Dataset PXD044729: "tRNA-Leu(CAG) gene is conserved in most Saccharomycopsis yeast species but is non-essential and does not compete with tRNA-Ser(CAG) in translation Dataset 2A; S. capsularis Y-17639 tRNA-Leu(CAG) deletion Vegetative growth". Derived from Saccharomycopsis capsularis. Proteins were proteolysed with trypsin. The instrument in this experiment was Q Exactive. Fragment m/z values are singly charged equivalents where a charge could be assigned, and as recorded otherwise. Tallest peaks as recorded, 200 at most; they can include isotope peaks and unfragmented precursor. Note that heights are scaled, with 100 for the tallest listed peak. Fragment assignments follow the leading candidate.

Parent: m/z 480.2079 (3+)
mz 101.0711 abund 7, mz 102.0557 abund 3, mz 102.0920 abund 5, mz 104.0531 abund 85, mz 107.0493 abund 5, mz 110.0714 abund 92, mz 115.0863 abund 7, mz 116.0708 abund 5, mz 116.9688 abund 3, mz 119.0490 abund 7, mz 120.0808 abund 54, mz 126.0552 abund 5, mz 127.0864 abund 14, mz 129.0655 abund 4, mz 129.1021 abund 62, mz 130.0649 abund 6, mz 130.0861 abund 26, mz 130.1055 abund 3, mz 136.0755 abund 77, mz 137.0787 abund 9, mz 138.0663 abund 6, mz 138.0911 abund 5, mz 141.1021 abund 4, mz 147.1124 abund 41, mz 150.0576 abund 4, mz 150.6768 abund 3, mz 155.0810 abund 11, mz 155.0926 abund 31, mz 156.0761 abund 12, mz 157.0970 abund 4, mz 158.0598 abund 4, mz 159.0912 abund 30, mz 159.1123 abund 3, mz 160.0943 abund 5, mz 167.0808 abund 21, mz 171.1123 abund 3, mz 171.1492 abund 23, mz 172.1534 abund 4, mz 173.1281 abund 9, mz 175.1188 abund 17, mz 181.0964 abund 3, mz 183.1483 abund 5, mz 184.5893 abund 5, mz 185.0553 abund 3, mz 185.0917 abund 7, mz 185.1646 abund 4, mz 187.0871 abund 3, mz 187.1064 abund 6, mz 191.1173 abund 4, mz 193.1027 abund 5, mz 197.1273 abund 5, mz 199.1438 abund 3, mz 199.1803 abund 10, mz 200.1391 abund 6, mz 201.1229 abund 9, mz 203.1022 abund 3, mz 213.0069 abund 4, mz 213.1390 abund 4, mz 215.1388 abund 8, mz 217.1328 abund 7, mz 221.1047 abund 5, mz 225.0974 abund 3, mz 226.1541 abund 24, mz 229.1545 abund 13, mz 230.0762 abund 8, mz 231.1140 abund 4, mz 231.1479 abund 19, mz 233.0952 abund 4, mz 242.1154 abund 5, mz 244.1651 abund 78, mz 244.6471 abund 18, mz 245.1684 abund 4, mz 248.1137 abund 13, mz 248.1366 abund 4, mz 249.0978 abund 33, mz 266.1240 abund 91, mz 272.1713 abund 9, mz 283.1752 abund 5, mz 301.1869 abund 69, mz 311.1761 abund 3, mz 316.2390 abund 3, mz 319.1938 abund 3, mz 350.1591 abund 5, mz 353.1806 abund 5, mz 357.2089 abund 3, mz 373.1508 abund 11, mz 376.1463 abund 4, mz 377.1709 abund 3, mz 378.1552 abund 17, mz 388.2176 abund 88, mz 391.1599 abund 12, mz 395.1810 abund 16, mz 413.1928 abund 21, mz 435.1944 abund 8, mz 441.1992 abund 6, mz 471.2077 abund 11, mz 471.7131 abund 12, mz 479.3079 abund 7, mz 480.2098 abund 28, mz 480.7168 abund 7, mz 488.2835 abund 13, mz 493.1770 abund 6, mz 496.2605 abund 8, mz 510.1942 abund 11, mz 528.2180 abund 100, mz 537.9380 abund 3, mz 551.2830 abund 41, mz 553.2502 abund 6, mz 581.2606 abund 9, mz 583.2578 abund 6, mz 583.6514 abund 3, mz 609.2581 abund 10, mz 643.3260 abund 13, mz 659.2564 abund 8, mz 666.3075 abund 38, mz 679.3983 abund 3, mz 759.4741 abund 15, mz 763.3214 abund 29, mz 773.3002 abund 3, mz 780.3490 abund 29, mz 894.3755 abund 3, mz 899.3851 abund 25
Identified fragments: 147.1124 (y1+ +K), 244.1651 (y2+ +P), 301.1869 (y3+ +G), 388.2176 (y4+ +S), 551.2830 (y5+ +Y), 666.3075 (y6+ +D), 780.3490 (y7+ +N), 266.1240 (b2+ +HQ), 413.1928 (b3+ +F), 528.2180 (b4+ +D), 659.2564 (b5+ +M), 773.3002 (b6+ +N), 129.1021 (y1-H2O+), 130.0861 (y1-NH3+), 226.1541 (y2-H2O+), 283.1752 (y3-H2O+), 763.3214 (y7-NH3+), 248.1137 (b2-H2O+), 249.0978 (b2-NH3+), 395.1810 (b3-H2O+), 127.0864 (internal GP-CO), 155.0810 (internal GP), 230.0762 (internal ND), 391.1599 (internal QFD), 101.0711 (imm. Q), 104.0531 (imm. M), 110.0714 (imm. H), 120.0808 (imm. F), 136.0755 (imm. Y), 130.1055 (y1-H2O+ 13C), 137.0787 (imm. Y 13C), 245.1684 (y2+ 13C)
Leading candidate: HQFDMNDYSGPK
ID confidence: 99%
Other candidates: none
Elemental formula: C62H87N17O21S
Theoretical neutral mass: 1437.5983 Da
Mass error: +2.5 ppm
Protein match: Rab family GTPase (DASC09_030390, A0AAV5QMN9)
Protein positions: 184-195
Residues the ladder does not order: H1-Q2